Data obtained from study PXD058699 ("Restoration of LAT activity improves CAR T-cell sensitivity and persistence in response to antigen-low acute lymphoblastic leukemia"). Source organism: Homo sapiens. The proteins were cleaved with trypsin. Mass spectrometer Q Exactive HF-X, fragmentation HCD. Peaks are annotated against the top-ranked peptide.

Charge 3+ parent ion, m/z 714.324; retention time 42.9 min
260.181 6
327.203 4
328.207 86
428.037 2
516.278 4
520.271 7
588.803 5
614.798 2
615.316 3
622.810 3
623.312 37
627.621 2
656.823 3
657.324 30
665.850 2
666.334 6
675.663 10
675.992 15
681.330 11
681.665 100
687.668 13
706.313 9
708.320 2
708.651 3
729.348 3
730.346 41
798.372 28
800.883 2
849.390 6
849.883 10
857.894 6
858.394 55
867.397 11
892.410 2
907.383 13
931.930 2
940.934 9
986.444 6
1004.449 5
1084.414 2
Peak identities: 681.67 -> parent-H3PO4+++ | 328.21 -> y2+ | 858.39 -> b14-H3PO4++ | 730.35 -> b6+ | 623.31 -> b10-H3PO4++ | 657.32 -> y10-H3PO4++ | 798.37 -> y6+ | 907.38 -> b14++ | 867.40 -> y7-H3PO4+ | 706.31 -> y10++ | 940.93 -> y15-H3PO4++ | 520.27 -> b8++ | 260.18 -> b2+ | 1004.45 -> y8-H3PO4+ | 588.80 -> b9++ | 708.65 -> parent-NH3+++ | 615.32 -> b5+ | 800.88 -> b13-H3PO4++ | 1084.41 -> y8-H2O+ | 931.93 -> b15-H3PO4++ | 708.32 -> parent-H2O+++ | 892.41 -> y14-H3PO4++
Assignment: R[Label:13C(6)]PPEEDFR[Label:13C(6)]HS[Phospho]PEEDFR[Label:13C(6)] (confident, 99%)
Elemental formula: C70[13C]18H128N27O33P
Calculated mass: 2139.9509 Da
Bonds covered: 7 of 15
Protein match: RNA-binding protein 12B (RBM12B, Q8IXT5)
Taxon: Homo sapiens
Precursor neutral mass: 2139.950 Da